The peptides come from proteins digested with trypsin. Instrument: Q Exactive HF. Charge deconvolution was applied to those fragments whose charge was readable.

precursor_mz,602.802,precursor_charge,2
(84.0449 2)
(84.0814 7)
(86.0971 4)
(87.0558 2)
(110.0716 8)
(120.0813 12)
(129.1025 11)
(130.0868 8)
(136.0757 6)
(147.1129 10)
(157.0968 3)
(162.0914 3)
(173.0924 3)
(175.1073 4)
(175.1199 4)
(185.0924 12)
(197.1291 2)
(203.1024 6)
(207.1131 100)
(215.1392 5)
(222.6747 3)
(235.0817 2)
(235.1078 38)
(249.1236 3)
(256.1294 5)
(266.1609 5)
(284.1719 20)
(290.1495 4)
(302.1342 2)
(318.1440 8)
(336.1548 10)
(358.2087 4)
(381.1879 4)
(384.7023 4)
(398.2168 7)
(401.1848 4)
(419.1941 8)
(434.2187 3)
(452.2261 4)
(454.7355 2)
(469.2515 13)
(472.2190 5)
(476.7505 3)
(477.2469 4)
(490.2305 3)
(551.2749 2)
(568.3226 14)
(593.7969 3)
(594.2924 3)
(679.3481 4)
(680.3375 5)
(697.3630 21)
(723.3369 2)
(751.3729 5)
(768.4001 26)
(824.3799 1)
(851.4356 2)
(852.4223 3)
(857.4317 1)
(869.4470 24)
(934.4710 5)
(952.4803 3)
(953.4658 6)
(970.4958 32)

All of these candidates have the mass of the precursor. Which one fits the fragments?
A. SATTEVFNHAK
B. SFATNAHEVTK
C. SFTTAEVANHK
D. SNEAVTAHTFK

Which one? C, SFTTAEVANHK.

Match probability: 0.99
Labelled peaks:
| m/z | ion |
|---|---|
| 147.1129 | y1 |
| 284.1719 | y2 |
| 398.2168 | y3 |
| 469.2515 | y4 |
| 568.3226 | y5 |
| 697.3630 | y6 |
| 768.4001 | y7 |
| 384.7023 | y7^2+ |
| 869.4470 | y8 |
| 970.4958 | y9 |
| 235.1078 | b2 |
| 336.1548 | b3 |
| 129.1025 | y1-H2O |
| 130.0868 | y1-NH3 |
| 266.1609 | y2-H2O |
| 381.1879 | y3-NH3 |
| 452.2261 | y4-NH3 |
| 679.3481 | y6-H2O |
| 680.3375 | y6-NH3 |
| 751.3729 | y7-NH3 |
| 851.4356 | y8-H2O |
| 852.4223 | y8-NH3 |
| 952.4803 | y9-H2O |
| 953.4658 | y9-NH3 |
| 476.7505 | y9-H2O^2+ |
| 318.1440 | b3-H2O |
| 419.1941 | b4-H2O |
| 490.2305 | b5-H2O |
| 207.1131 | a2 |
| 593.7969 | prec-H2O^2+ |
| 594.2924 | prec-NH3^2+ |
| 173.0924 | internal TA |
| 175.1073 | internal TT-CO |
| 185.0924 | internal TT-H2O |
| 203.1024 | internal TT |
| 249.1236 | internal FT |
| 302.1342 | internal TAE |
| 84.0449 | imm. E-H2O |
| 84.0814 | imm. K-NH3 |
| 87.0558 | imm. N |
| 110.0716 | imm. H |
| 120.0813 | imm. F |